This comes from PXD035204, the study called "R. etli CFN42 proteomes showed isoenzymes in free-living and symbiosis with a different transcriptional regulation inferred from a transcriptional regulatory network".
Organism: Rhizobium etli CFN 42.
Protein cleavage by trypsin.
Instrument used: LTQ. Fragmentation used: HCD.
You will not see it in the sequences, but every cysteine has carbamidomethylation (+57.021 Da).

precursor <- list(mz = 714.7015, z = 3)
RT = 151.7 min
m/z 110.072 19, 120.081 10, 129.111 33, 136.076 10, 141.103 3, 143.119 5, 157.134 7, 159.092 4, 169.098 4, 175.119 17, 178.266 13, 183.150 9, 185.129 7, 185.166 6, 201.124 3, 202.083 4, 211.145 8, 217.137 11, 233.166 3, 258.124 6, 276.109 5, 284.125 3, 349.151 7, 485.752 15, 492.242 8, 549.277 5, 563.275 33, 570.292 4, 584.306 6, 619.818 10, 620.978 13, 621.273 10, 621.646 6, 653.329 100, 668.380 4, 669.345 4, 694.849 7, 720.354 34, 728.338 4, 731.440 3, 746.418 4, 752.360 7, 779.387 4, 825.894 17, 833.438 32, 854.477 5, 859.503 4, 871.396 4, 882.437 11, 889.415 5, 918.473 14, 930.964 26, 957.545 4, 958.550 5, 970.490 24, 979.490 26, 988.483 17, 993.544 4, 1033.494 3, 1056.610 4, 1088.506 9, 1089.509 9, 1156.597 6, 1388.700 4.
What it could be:
  IAPPLFDTMSVHLVETSER | 0.99
Modified residues: none | Chemical formula: C95H152N24O30S | Precursor error: -0.0 ppm | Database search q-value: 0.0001 | Observed mass: 2141.083 Da | Residues whose order the peaks leave open: I1-A2, T8-M9, S10-V11, V14-E15, T16-E18
Annotation: 175.119 y(1); 492.242 y(4); 720.354 y(6); 833.438 y(7); 970.490 y(8); 485.752 y(8)++; 1156.597 y(10); 694.849 y(12)++; 752.360 y(13)++; 825.894 y(14)++; 882.437 y(15)++; 930.964 y(16)++; 620.978 y(16)+++; 979.490 y(17)++; 653.329 y(17)+++; 185.129 b(2); 570.292 y(10)-NH3++; 157.134 a(2); 141.103 int AP-CO; 169.098 int AP; 183.150 int PL-CO; 211.145 int PL; 110.072 H immonium; 120.081 F immonium